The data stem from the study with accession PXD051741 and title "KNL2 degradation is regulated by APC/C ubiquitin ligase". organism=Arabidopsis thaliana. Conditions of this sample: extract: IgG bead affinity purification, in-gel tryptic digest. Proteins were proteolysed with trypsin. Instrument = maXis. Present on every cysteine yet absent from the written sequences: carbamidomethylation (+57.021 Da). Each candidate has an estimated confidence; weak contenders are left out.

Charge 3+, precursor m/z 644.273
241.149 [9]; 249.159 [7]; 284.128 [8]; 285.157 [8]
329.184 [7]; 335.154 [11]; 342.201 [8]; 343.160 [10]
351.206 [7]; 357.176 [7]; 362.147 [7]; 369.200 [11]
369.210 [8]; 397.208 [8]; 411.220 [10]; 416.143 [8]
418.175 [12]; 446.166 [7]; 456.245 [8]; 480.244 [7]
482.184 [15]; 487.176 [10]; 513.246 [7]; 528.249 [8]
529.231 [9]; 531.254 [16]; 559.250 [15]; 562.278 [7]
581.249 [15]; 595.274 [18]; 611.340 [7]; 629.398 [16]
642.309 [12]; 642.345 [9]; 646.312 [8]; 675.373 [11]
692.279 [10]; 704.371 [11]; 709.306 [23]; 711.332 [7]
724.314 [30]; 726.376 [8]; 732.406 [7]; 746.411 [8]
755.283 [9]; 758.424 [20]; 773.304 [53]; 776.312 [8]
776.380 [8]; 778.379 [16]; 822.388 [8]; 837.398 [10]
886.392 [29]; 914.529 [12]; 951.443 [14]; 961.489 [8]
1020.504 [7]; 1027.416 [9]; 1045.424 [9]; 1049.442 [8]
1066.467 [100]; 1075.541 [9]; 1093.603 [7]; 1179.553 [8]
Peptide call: GSDWLGDQDAIQYM(ox)CR [90%]
Modified residues: oxidation on M14
Elemental formula: C80H119N23O29S2
Calculated monoisotopic mass: 1929.7985 Da
Share of listed intensity explained: 25%
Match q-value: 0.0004
Neutral mass: 1929.797 Da
Fragment assignments: 446.166 is b4, 482.184 is y3, 531.254 is a5, 559.250 is b5, 581.249 is y4-CH4SO, 709.306 is y5-CH4SO, 773.304 is y5, 822.388 is y6-CH4SO, 886.392 is y6, 1027.416 is b10-H2O, 1045.424 is b10
Further peaks fit a co-eluting peptide: TPVYTIASNAGVEGAVVVGK, 3+, precursor 644.69. Ions: 629.398 is y7, 675.373 is b6, 746.411 is b7, 914.529 is y10, 1075.541 is b11